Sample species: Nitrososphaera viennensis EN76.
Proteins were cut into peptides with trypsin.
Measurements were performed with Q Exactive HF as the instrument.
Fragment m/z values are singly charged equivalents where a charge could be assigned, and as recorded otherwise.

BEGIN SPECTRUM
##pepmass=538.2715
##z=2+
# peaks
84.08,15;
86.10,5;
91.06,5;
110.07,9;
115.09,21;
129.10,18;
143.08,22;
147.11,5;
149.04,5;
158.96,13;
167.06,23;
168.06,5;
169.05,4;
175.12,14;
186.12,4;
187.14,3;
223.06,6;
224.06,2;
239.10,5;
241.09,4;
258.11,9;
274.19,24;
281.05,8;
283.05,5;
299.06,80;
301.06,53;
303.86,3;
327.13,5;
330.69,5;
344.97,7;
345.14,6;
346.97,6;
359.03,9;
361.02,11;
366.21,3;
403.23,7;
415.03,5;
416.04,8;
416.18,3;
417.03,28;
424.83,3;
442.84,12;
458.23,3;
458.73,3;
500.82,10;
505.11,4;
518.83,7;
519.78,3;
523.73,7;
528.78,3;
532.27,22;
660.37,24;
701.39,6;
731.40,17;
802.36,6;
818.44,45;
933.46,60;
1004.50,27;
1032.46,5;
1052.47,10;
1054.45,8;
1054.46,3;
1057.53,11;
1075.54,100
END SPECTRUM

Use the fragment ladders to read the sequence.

The precursor, m/z 538.2715 with charge state 2+, has neutral mass 1074.528 Da.

Reading from the C-terminal end, the y series starts at water plus a proton (19.018):
y1 175.12: +156.10 = R
y2 274.19: +99.07 = V
y3 403.23: +129.04 = E
y4 532.27: +129.04 = E
y5 660.37: +128.10 = K
y6 731.40: +71.03 = A
y7 818.44: +87.04 = S
y8 933.46: +115.02 = D
y9 1004.50: +71.04 = A
The whole peptide (MH+) lies 71.04 above the last y ion, matching A

b series, read from the N-terminus, beginning at a proton (1.007):
b2 143.08: +142.07 = perhaps A + A
b3 258.11: +115.03 = D
b4 345.14: +87.03 = S
b5 416.18: +71.04 = A
b ion 802.36: +386.18 = a gap (residues unknown)
The whole peptide (MH+ - H2O) lies 255.17 above the last b ion, matching perhaps R + V (order unknown)

Peptide: AADSAKEEVR | calculated mass: 1074.531 Da.

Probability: 99%
Peaks accounted for: {"175.12": "y1 +R", "274.19": "y2 +V", "403.23": "y3 +E", "532.27": "y4 +E", "660.37": "y5 +K", "330.69": "y5 2+", "731.40": "y6 +A", "366.21": "y6 2+", "818.44": "y7 +S", "933.46": "y8 +D", "1004.50": "y9 +A", "143.08": "b2 +AA", "258.11": "b3 +D", "345.14": "b4 +S", "416.18": "b5 +A", "802.36": "b8 +KEE", "458.23": "y8-H2O 2+", "327.13": "b4-H2O", "115.09": "a2", "1075.54": "precursor", "84.08": "K-NH3 immonium"}